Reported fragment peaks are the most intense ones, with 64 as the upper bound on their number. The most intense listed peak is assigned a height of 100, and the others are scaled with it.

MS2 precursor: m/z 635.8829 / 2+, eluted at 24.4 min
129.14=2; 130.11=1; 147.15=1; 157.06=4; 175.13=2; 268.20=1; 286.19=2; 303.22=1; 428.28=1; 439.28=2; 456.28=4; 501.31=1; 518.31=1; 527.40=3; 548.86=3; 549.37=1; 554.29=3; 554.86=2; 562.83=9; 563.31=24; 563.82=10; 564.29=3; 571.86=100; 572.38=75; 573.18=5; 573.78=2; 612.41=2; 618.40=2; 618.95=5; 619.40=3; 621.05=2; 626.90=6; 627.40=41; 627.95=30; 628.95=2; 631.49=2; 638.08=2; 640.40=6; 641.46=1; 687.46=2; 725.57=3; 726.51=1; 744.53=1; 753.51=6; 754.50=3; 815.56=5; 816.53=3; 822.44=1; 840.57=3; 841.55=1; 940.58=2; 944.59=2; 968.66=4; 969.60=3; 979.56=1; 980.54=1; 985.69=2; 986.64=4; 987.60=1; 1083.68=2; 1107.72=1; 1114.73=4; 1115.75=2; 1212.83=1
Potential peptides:
* RGLEAILSQRK, probability 99%
Mods: none
Calculated monoisotopic mass: 1269.7517 Da
Explained intensity: 22%
Cleavages seen: 8 of 10
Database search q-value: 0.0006
Taxon: Chlamydomonas reinhardtii
Measured neutral mass: 1269.751 Da
What each peak is: 147.15 is y1; 303.22 is y2; 518.31 is y4; 815.56 is y7; 1114.73 is y10; 456.28 is b4; 527.40 is b5; 640.40 is b6; 753.51 is b7; 840.57 is b8; 968.66 is b9; 563.31 is b10^2; 286.19 is y2-17; 548.86 is y10-18^2; 612.41 is a6; 725.57 is a7; 940.58 is a9; 626.90 is p-18^2; 641.46 is b6 M+1; 754.50 is b7 M+1; 816.53 is y7 M+1; 841.55 is b8 M+1; 969.60 is b9 M+1; 1115.75 is y10 M+1

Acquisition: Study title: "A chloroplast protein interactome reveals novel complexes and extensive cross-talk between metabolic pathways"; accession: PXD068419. Taxon: Chlamydomonas reinhardtii. The sample: material: cells; genotype: expressing Venus-3xFLAG-tagged chloroplast protein; treatment: anti-FLAG affinity purification; medium: TP medium, air bubbling, 150 umol photons m-2 s-1 light; extract: FLAG pull-down eluate, in-gel tryptic digest. Protein cleavage by trypsin. Spectra were acquired on Orbitrap Fusion Lumos. Fragment tolerance: 0.5 m/z.